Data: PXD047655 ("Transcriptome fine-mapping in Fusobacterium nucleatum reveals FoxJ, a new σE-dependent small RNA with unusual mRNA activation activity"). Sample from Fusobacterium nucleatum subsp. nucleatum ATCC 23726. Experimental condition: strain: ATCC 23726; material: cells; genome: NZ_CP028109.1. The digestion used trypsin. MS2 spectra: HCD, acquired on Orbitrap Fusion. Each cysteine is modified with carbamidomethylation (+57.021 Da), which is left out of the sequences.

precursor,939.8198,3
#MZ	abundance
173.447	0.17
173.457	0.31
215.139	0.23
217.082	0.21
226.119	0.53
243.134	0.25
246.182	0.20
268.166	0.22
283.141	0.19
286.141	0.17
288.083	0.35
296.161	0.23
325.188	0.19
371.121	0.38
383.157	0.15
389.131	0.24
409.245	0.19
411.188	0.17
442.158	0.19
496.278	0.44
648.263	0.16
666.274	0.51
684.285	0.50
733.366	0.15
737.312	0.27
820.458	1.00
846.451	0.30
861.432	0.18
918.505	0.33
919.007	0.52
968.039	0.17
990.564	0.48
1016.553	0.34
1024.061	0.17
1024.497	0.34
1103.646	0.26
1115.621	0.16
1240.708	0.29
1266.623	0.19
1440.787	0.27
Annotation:
m/z 246.182: y2
m/z 409.245: y3
m/z 496.278: y4
m/z 820.458: y7
m/z 990.564: y9
m/z 1103.646: y10
m/z 1240.708: y11
m/z 1440.787: y13
m/z 918.505: y17^2
m/z 968.039: y18^2
m/z 296.161: b3
m/z 411.188: b4
m/z 684.285: b7
m/z 666.274: b7-H2O
m/z 737.312: b8-H2O
m/z 268.166: a3
m/z 217.082: int(DT)
m/z 226.119: int(PQ)
m/z 283.141: int(GPQ)
m/z 286.141: int(IDG)
m/z 288.083: int(DGD)
m/z 325.188: int(PQV)
m/z 389.131: int(DGDT)
m/z 919.007: y17^2 isotope
Best match: [Gln->pyro-Glu]-QAIDGDTAQVGPQIAEHLGLPQVSYVK
Match probability: 99%
Other candidates: none in contention
Molecular formula: C125H197N33O41; Calculated monoisotopic mass: 2816.4345 Da; Precursor mass error: +1.1 ppm; Explained intensity: 68%; Bond coverage: 13 of 26; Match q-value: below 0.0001; Protein match: Electron transfer flavoprotein domain protein (etfB, D5RDU8); Location: 119-145; Residues whose order the peaks leave open: Q1-I3, G5-T7, A8-Q9, G11-I14, A15-E16, G19-L20, P21-V23, V26-K27